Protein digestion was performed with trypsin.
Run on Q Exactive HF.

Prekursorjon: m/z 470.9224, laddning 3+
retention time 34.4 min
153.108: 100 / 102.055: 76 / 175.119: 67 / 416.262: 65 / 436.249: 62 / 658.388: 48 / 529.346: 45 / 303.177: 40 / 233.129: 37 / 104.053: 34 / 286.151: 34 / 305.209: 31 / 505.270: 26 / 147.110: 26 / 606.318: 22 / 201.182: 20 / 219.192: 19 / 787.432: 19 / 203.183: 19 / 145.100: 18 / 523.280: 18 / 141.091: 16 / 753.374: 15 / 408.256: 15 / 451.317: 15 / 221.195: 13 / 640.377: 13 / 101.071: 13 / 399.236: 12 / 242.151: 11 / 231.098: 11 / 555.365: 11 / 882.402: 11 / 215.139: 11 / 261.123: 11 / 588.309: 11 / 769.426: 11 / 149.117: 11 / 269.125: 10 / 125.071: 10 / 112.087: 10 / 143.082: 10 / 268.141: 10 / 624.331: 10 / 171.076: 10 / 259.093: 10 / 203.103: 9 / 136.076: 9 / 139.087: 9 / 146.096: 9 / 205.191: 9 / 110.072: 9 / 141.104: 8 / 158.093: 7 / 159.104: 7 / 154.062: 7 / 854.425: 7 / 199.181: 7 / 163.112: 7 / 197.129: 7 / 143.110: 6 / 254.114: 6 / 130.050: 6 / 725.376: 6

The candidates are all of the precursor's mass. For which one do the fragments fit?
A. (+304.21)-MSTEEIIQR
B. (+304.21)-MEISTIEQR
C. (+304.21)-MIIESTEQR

A - (+304.21)-MSTEEIIQR. b and y ions that find a matching peak: 10 for A, 3 for B and 3 for C.

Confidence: 99%
Identified fragments:
m/z 101.071: imm(Q)
m/z 102.055: imm(E)
m/z 104.053: imm(M)
m/z 112.087: imm(R-17)
m/z 158.093: y1-17
m/z 175.119: y1
m/z 203.103: int. TE-28
m/z 231.098: int. TE
m/z 242.151: int. IQ
m/z 259.093: int. EE
m/z 286.151: y2-17
m/z 303.177: y2
m/z 399.236: y3-17
m/z 408.256: a1
m/z 416.262: y3
m/z 436.249: b1
m/z 505.270: b2-18
m/z 523.280: b2
m/z 529.346: y4
m/z 606.318: b3-18
m/z 624.331: b3
m/z 640.377: y5-18
m/z 658.388: y5
m/z 725.376: a4
m/z 753.374: b4
m/z 769.426: y6-18
m/z 787.432: y6